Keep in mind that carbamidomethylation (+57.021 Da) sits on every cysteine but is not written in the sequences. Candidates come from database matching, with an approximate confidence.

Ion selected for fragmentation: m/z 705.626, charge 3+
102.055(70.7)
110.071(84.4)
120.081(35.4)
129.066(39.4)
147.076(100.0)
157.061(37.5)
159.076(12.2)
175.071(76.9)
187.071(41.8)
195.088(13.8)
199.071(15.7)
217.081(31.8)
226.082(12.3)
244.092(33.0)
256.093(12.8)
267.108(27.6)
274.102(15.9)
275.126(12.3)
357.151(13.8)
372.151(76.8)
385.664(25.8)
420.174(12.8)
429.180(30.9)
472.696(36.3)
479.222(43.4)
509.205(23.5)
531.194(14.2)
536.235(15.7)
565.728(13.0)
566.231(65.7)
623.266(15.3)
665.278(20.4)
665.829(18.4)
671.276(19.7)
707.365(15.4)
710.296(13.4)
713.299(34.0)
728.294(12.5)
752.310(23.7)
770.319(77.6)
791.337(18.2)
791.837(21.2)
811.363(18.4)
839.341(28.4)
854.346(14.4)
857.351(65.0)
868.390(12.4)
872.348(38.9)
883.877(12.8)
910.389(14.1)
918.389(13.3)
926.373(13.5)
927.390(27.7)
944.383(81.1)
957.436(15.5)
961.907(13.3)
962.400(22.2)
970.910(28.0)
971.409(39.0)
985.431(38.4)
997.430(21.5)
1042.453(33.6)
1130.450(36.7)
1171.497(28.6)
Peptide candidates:
* SSSSGQHGSGLGESSGFGHHES, strong
Mods: none | Chemical formula: C84H123N29O36 | Calculated mass: 2113.8686 Da | Cleavages seen: 16 of 21 | Source protein: Hornerin (HRNR, Q86YZ3) | Organism: Homo sapiens | Precursor neutral mass: 2113.856 Da | Residues whose order the peaks leave open: G5-Q6, S9-G10, H20-S22
Identified fragments:
102.055(70.7) [imm E]
110.071(84.4) [imm H]
120.081(35.4) [imm F]
129.066(39.4) [none]
147.076(100.0) [a2]
157.061(37.5) [b2-H2O]
159.076(12.2) [internal GE-CO]
175.071(76.9) [b2]
187.071(41.8) [internal GE]
195.088(13.8) [internal HG]
199.071(15.7) [none]
217.081(31.8) [y2-H2O]
226.082(12.3) [none]
244.092(33.0) [b3-H2O]
256.093(12.8) [internal GES-H2O]
267.108(27.6) [internal HE]
274.102(15.9) [internal GES]
275.126(12.3) [internal HH]
357.151(13.8) [y6(2+)]
372.151(76.8) [y3]
385.664(25.8) [y7(2+)]
420.174(12.8) [y8-H2O(2+)]
429.180(30.9) [y8(2+)]
472.696(36.3) [y9(2+)]
479.222(43.4) [none]
509.205(23.5) [y4]
531.194(14.2) [none]
536.235(15.7) [none]
565.728(13.0) [y11(2+)]
566.231(65.7) [y5]
623.266(15.3) [none]
665.278(20.4) [none]
665.829(18.4) [none]
671.276(19.7) [b7]
707.365(15.4) [none]
710.296(13.4) [none]
713.299(34.0) [y6]
728.294(12.5) [b8]
752.310(23.7) [y7-H2O]
770.319(77.6) [y7]
791.337(18.2) [y16(2+)]
791.837(21.2) [y16(2+) iso1]
811.363(18.4) [none]
839.341(28.4) [y8-H2O]
854.346(14.4) [none]
857.351(65.0) [y8]
868.390(12.4) [none]
872.348(38.9) [b10]
883.877(12.8) [y18(2+)]
910.389(14.1) [none]
918.389(13.3) [y19-H2O(2+)]
926.373(13.5) [y9-H2O]
927.390(27.7) [y19(2+)]
944.383(81.1) [y9]
957.436(15.5) [a11]
961.907(13.3) [y20-H2O(2+)]
962.400(22.2) [y20-NH3(2+)]
970.910(28.0) [y20(2+)]
971.409(39.0) [y20(2+) iso1]
985.431(38.4) [b11]
997.430(21.5) [none]
1042.453(33.6) [b12]
1130.450(36.7) [y11]
1171.497(28.6) [b13]

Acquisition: Organism(s): Homo sapiens. Experimental condition: method: Q Exactive, LC-MS/MS. Tandem mass spectra were obtained by HCD.